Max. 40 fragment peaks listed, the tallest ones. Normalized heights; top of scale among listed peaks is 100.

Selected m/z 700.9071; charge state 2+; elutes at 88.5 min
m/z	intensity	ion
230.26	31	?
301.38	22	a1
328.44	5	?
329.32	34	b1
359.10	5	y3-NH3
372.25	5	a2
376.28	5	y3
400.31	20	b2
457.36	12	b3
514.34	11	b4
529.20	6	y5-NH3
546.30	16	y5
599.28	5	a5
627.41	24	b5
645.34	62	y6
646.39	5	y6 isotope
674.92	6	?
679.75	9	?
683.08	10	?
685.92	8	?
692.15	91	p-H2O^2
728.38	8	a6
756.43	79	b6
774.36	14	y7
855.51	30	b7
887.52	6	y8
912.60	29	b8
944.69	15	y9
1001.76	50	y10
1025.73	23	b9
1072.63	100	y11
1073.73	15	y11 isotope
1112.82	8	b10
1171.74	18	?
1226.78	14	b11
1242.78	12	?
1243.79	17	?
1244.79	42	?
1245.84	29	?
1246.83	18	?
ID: [TMT6plex]-VAGGLEVGLSNR, almost certain
Theoretical neutral mass: 1399.7986 Da
Error: +0.7 ppm
Explained intensity: 78%
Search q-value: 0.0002
Source protein: Uncharacterized protein (PAPYR_690, A0ABQ8UW39)
Position in protein: 39-50
Protein's organism: Paratrimastix pyriformis
Measured neutral mass: 1399.800 Da

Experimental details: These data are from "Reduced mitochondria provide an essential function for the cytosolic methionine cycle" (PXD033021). The biological source of the sample is Paratrimastix pyriformis. Recorded for this sample: material: cells; tmt channels: differential centrifugation subcellular fractions (LOPIT). Digest: trypsin. Precursors were fragmented using CID; instrument: Orbitrap Fusion. Fragment tolerance: 0.5 m/z.